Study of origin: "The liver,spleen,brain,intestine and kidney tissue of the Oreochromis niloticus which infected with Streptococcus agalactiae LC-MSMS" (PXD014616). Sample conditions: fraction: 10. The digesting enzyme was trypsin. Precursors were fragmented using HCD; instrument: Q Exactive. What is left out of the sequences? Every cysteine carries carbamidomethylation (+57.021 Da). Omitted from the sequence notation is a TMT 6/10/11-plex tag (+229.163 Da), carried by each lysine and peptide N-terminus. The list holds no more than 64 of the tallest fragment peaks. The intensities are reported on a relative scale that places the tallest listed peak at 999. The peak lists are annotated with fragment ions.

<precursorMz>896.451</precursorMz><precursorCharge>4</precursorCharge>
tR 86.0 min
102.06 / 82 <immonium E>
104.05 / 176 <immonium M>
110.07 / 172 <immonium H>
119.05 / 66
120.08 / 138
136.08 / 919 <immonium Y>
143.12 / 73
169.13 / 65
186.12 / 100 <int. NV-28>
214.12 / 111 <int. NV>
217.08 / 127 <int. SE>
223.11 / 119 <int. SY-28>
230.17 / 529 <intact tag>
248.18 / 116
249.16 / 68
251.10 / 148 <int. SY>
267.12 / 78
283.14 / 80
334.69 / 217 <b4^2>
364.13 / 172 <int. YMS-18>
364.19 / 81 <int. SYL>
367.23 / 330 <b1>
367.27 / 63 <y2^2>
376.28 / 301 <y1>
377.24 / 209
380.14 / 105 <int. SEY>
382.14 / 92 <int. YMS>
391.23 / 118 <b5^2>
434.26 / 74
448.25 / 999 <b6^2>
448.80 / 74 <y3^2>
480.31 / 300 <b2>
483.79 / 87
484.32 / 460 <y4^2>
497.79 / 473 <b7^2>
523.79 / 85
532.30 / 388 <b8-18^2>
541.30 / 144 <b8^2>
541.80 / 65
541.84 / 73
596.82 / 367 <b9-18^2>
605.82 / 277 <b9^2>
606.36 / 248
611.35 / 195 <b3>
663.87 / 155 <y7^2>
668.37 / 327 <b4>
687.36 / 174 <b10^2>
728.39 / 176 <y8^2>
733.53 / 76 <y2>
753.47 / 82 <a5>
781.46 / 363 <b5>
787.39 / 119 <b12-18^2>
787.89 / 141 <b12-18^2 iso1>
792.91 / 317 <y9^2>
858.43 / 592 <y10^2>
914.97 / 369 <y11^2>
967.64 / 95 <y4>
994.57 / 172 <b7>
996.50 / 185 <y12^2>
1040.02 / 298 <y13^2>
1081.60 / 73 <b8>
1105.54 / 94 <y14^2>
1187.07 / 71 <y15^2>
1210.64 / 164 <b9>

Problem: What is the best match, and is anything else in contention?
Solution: HIMGINVSEYMSYLMEEDEDAYKK [0.99]

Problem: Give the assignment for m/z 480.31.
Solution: Identity of m/z 480.31: b2 - the first 2 residues (HI), charge 1+.

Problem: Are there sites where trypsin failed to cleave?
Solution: missed=1; after K23.

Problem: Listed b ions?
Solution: b1, b2, b3, b4, b5, b6, b7, b8, b9 and b10.